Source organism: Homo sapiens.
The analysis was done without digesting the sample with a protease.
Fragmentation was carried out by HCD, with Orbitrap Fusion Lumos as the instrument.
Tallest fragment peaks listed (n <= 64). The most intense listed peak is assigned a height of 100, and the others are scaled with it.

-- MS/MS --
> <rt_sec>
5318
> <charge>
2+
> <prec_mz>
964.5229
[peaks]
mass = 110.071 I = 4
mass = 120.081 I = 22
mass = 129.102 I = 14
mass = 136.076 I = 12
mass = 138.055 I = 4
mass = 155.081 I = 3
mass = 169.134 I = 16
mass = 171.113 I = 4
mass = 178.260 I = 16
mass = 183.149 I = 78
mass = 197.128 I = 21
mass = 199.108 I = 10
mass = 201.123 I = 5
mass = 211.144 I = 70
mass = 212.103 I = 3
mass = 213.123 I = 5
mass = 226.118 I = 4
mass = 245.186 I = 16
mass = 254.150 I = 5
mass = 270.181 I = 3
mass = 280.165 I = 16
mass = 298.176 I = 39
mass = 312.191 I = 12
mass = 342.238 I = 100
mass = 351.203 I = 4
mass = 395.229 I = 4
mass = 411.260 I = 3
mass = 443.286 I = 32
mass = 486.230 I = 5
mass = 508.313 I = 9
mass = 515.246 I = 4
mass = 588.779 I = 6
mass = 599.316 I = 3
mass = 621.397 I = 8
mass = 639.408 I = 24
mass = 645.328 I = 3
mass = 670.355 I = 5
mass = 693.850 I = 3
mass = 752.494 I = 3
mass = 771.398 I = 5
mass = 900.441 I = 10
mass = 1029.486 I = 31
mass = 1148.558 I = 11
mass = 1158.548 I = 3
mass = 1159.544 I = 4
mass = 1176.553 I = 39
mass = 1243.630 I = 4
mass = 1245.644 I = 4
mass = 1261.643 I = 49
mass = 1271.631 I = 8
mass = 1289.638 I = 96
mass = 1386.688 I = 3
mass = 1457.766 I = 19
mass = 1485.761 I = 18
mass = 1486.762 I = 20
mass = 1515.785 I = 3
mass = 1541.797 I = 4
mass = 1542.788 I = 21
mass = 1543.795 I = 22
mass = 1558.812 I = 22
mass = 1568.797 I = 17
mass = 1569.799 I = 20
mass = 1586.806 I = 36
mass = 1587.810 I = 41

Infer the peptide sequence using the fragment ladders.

Precursor m/z = 964.5229, charge = 2+, neutral mass = 1927.031 Da.

Series: y; read from: C-terminus; start: water plus a proton (19.018):
y2 245.186: +226.168 = a gap consistent with L/I + L/I
y3 342.238: +97.052 = P
y4 443.286: +101.048 = T
y6 639.408: +196.122 = a mass that would fit P + V
y7 752.494: +113.086 = L/I
Subtract the last y ion from the whole peptide (MH+): 1175.54 = a gap (residues unknown)

Beginning at a proton (1.007), read the b ions from the N-terminus:
b 486.230: +485.223 = a gap (residues unknown)
b 599.316: +113.086 = L/I
b 670.355: +71.039 = A
b 771.398: +101.043 = T
b 900.441: +129.043 = E
b 1029.486: +129.045 = E
b 1176.553: +147.067 = F
b 1289.638: +113.085 = L/I
b 1386.688: +97.050 = P
b 1485.761: +99.073 = V
b 1586.806: +101.045 = T
Interval from the last b ion to the full peptide (MH+ less H2O): 323.22 = a gap (residues unknown)

So far the sequence reads (485.223 Da)LATEEFLPVTP(226.168 Da), with masses in place of the unread parts. L stands for leucine or isoleucine, which have the same mass.

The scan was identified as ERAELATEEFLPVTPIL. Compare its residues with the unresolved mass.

485.223 = ERAE (calculated 485.223)
226.168 = IL (calculated 226.168)
Whole peptide: calculated 1927.030 Da, measured 1927.031.

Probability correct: 99%
Peaks accounted for: 342.24 (y3), 1289.64 (b11), 183.15 (LP-28 internal), 211.14 (LP internal), 1261.64 (a11), 1587.81 (b14 isotope), 298.18 (PVT internal), 1176.55 (b10), 1586.81 (b14), 443.29 (y4), 1029.49 (b9), 639.41 (y6), 1558.81 (a14), 120.08 (imm F), 197.13 (PV internal), 1486.76 (b13 isotope), 1569.80 (b14-18 isotope), 1457.77 (a13), 1485.76 (b13), 1568.80 (b14-18), 169.13 (PV-28 internal), 245.19 (y2), 280.17 (PVT-18 internal), 312.19 (TPI internal), 1148.56 (a10), 900.44 (b8), 199.11 (TP internal), 508.31 (PVTPI internal), 621.40 (y6-18), 1271.63 (b11-18), 588.78 (b10^2), 771.40 (b7), 486.23 (b4), 201.12 (VT internal), 670.36 (b6), 171.11 (TP-28 internal), 515.25 (b9^2), 1159.54 (b10-18 isotope), 395.23 (PVTP internal), 599.32 (b5), 752.49 (y7), 1158.55 (b10-18), 411.26 (LPVT internal), 693.85 (b12^2), 645.33 (b11^2), 1386.69 (b12)